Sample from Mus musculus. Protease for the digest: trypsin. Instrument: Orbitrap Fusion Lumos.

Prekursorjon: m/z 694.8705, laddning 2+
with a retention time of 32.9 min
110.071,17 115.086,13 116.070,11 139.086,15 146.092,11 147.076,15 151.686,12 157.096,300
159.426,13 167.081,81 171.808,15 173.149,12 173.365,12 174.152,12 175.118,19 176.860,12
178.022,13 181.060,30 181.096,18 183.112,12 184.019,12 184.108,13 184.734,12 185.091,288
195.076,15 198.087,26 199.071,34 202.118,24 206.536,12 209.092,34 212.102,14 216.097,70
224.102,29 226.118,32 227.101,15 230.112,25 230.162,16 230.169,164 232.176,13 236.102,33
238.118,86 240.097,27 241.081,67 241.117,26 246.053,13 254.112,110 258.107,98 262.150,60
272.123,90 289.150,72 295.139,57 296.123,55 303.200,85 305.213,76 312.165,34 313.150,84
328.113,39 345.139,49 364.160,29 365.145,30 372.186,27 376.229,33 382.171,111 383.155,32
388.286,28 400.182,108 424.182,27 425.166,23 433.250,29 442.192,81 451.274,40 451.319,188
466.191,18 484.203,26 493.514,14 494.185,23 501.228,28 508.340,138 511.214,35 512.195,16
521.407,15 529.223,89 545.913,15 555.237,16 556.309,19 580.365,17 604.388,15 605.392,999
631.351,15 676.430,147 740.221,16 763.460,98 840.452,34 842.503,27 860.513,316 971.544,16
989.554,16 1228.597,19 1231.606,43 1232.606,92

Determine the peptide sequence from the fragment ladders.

The precursor ion at m/z 694.8705 carries charge 2+, so its neutral mass is 1387.726 Da.

y ions in order from the C-terminus, measured from water plus a proton (19.018):
y1 451.319: +432.301 = K(+304.21)
y2 508.340: +57.021 = G
y3 605.392: +97.052 = P
y4 676.430: +71.038 = A
y5 763.460: +87.030 = S
y6 860.513: +97.053 = P
y7 989.554: +129.041 = E
Gap from the last y ion to MH+: 399.18 = an unresolved gap

b ladder (N-terminus first), start = proton (1.007):
b2 185.091: +184.084 = perhaps P + S (order unknown)
b3 272.123: +87.032 = S
b4 400.182: +128.059 = Q
b5 529.223: +129.041 = E

What the steps support is [184.084 Da]SQEPSAPGK[TMTpro]; they leave the rest open.

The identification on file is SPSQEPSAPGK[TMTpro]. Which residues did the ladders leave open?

184.084 = SP (calculated 184.085)
Calculated mass 1387.727 Da; observed 1387.726 Da.

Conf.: high
Peak annotations: y3 605.392; y6 860.513; a2 157.096; b2 185.091; y1 451.319; y4 676.430; y2 508.340; b4-H2O 382.171; b3-H2O 254.112; b4 400.182; y5 763.460; internal QE 258.107; b3 272.123; b5 529.223; internal PSQ 313.150; b2-H2O 167.081; internal PSQE 442.192; whole tag 305.213; internal SQ 216.097; internal PSQ-H2O 295.139; internal SQE 345.139; b5-H2O 511.214; internal EP-H2O 209.092; internal APG 226.118; b4-NH3 383.155; a5 501.228; y6-H2O 842.503; internal QE-H2O 240.097; a4 372.186; internal SQ-H2O 198.087; internal QE-CO 230.112; y7 989.554; b5-NH3 512.195; y7-H2O 971.544; internal EP 227.101